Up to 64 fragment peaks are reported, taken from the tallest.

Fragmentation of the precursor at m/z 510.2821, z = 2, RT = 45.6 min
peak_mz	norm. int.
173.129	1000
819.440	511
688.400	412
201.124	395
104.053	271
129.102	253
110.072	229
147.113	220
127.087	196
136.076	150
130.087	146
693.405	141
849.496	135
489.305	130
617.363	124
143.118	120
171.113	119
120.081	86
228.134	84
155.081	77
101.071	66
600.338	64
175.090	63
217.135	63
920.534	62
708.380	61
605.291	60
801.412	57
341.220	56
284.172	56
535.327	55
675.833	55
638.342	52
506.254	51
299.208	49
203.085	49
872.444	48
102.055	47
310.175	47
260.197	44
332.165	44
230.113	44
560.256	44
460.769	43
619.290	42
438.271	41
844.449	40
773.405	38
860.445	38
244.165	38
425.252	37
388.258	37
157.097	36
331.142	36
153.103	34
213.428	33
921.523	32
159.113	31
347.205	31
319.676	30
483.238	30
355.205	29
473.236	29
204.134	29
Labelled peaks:
ion	m/z
y1	147.113
y2	260.197
y3	388.258
y4	489.305
y5	617.363
y6	688.400
y7	819.440
b2	201.124
b3	332.165
y1-H2O	129.102
y1-NH3	130.087
y5-NH3	600.338
a2	173.129
internal-MA-CO	175.090
internal-MA	203.085
internal-QT	230.113
internal-MAQ	331.142
immonium Q	101.071
immonium M	104.053
ID: SLMAQTQLK
How sure: secure
PTMs: none; Chemical formula: C43H78N12O14S; Precursor mass error: +1.5 ppm; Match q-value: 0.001; Protein match: Heat shock protein 105 kDa (Hsph1, Q61699); Neutral mass: 1018.550 Da; Cleavage: one end was not made by the enzyme; Residues the ladder does not order: S1-L2

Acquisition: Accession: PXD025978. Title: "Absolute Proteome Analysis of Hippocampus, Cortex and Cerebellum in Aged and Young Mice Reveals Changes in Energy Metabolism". The sample under study is from Mus musculus. Sample details: strain: C57BL/10J; extract: SDS lysate, MED FASP LysC and trypsin digest. Digest: trypsin. Instrument = Q Exactive HF; fragmentation = HCD.